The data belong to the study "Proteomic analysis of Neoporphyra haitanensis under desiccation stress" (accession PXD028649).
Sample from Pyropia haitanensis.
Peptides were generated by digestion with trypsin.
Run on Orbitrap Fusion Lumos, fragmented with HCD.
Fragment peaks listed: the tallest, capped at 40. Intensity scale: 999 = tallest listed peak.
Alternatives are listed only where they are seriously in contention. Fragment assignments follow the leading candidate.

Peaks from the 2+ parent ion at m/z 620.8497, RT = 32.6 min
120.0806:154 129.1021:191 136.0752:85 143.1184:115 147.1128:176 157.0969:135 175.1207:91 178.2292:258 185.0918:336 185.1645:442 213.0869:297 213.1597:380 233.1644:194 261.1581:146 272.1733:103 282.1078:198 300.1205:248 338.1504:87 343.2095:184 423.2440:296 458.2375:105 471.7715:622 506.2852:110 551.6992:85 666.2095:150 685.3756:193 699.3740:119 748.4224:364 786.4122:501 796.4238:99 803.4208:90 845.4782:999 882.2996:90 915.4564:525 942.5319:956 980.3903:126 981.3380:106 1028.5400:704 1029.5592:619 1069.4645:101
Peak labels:
175.12,y_1+
272.17,y_2+
343.21,y_3+
458.24,y_4+
786.41,y_7+
915.46,y_8+
1028.54,y_9+
213.16,b_2+
185.16,a_2+
Likeliest peptide: VLLETNLDAPR
Match confidence: very high, 99%
Chemical formula: C54H93N15O18 | Calculated monoisotopic mass: 1239.6823 Da | Share of listed intensity explained: 28% | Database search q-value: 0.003 | Observed mass: 1239.685 Da | Residues the ladder does not order: V1-L2, T5-L7
Apparently also in the isolation window: DPSPPPLEYVK/2 at m/z 621.33, with y_1+ 147.11, b_2+ 213.09, b_3+ 300.12, y_6+ 748.42, y_7+ 845.48, y_8+ 942.53, y_9+ 1029.56